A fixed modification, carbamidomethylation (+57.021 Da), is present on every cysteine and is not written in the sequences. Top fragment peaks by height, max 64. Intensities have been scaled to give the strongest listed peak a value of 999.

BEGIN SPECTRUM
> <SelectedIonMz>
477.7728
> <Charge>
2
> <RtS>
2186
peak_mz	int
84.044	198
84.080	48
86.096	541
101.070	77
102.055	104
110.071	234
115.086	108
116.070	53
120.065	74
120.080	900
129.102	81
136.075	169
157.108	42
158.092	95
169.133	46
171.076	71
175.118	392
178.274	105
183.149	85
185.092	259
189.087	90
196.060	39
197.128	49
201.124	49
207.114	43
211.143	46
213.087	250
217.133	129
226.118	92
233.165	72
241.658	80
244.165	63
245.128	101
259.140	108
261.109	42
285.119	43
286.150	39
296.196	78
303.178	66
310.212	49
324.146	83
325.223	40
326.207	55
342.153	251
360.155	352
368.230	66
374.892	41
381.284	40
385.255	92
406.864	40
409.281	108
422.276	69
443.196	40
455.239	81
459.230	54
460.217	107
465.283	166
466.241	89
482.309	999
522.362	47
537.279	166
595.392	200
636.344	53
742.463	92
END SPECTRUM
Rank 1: DPFLPPLR - 0.98
PTMs: none
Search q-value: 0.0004
Termini: one end was not made by the enzyme
Matched peaks: 86.096 -> immonium L/I; 120.080 -> immonium F; 157.108 -> y1-H2O; 158.092 -> y1-NH3; 175.118 -> y1; 183.149 -> int. LP-CO; 185.092 -> a2; 211.143 -> int. LP; 213.087 -> b2; 217.133 -> int. PF-CO; 241.658 -> y4++; 245.128 -> int. PF; 360.155 -> b3; 368.230 -> y3-NH3; 385.255 -> y3; 465.283 -> y4-NH3; 482.309 -> y4; 595.392 -> y5; 742.463 -> y6

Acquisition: Sample from Homo sapiens. Experimental condition: material: conditioned medium; strain: follower subpopulation. The protease here was trypsin. How were the spectra acquired? On Thermo Orbitrap Fusion Lumos Tribrid, using HCD.